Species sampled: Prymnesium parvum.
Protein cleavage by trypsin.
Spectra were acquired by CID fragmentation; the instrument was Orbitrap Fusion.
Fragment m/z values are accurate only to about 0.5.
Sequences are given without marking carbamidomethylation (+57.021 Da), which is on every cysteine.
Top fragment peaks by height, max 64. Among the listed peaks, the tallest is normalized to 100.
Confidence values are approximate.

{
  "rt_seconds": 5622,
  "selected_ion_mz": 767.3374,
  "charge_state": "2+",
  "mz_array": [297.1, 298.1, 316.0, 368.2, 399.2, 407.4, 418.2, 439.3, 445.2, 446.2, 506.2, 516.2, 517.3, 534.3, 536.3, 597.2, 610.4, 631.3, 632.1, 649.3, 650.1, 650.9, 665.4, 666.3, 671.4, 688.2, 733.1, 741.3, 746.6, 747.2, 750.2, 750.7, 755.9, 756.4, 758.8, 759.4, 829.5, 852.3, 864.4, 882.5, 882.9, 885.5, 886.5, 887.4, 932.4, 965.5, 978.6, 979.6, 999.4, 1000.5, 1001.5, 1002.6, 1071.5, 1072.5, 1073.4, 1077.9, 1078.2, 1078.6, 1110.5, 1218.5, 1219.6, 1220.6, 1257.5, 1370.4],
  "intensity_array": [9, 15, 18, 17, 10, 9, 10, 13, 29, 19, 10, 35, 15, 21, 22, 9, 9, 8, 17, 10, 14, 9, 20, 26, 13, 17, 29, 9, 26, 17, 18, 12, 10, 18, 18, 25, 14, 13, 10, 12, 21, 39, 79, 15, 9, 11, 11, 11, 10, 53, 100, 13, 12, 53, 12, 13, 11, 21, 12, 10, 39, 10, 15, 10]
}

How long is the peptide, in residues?
Residue count: 13.

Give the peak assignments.
407.4 y3 +FIK
665.4 y5 +EE
885.5 y7 +GY
1000.5 y8 +D
1071.5 y9 +A
1218.5 y10 +F
534.3 b5
649.3 b6 +D
298.1 b3-H2O
445.2 b4-H2O
516.2 b5-H2O
631.3 b6-H2O
688.2 b7-H2O
506.2 a5
536.3 y4 or y9++
517.3 b5-H2O M+1

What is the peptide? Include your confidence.
1) EGEFADGYEEFIK, very high

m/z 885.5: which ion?
m/z 885.5 is assigned as y7, that is, the last 7 residues (GYEEFIK), charge 1+.

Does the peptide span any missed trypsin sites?
No.

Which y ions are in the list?
y3, y5, y7, y8, y9 and y10.

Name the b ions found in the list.
b5 and b6.